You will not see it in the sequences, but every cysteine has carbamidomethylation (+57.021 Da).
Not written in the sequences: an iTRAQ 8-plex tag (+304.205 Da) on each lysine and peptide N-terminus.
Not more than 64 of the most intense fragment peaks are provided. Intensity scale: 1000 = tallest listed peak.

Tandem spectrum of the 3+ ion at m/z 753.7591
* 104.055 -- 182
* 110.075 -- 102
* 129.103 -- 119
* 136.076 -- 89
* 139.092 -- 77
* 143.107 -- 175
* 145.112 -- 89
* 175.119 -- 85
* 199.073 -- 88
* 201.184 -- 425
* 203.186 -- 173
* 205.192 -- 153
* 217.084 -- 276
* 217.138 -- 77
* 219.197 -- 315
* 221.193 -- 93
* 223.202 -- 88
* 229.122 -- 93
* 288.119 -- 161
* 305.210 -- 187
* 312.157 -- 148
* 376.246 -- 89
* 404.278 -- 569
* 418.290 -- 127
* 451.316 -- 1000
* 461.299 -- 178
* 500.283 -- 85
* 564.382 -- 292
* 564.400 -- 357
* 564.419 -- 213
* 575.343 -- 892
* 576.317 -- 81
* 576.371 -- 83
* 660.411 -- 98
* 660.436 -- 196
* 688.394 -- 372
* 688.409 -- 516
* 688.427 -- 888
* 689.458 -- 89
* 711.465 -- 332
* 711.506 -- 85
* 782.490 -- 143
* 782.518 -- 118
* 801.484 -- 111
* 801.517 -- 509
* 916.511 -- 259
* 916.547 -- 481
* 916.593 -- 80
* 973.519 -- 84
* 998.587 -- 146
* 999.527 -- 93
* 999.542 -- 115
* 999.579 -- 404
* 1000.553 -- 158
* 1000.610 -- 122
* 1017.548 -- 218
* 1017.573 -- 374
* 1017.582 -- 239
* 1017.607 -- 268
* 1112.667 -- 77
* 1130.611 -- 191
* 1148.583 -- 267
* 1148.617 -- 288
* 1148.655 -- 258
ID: VGNIIDTMITDAFLK - secure, 99%
Elemental formula: C88[13C]14H171N23[15N]2O29S | Backbone bonds with an ion: 13 of 14 | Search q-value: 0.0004 | From protein: Deoxynucleoside triphosphate triphosphohydrolase SAMHD1 (SAMHD1, A0ABI8AJ15) | Measured neutral mass: 2258.255 Da
Annotated peaks: 104.055: immonium M | 288.119: int. TDA | 305.210: intact tag | 404.278: b(1) | 451.316: y(1) | 461.299: b(2) | 564.400: y(2) | 575.343: b(3) | 660.436: a(4) | 688.427: b(4) | 711.465: y(3) | 782.518: y(4) | 801.517: b(5) | 916.547: b(6) | 998.587: y(6) | 999.579: b(7)-H2O | 1000.553: b(7)-NH3 | 1017.582: b(7) | 1130.611: b(8)-H2O | 1148.617: b(8)

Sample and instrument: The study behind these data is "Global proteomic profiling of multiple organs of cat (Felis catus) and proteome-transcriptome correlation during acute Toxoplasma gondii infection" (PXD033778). The sample was taken from Felis catus. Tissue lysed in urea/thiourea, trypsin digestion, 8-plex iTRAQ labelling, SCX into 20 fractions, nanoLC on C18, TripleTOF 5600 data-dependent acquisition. Sample conditions: time: 7 days post-infection. Digestion protease: trypsin. Recorded on TripleTOF 5600.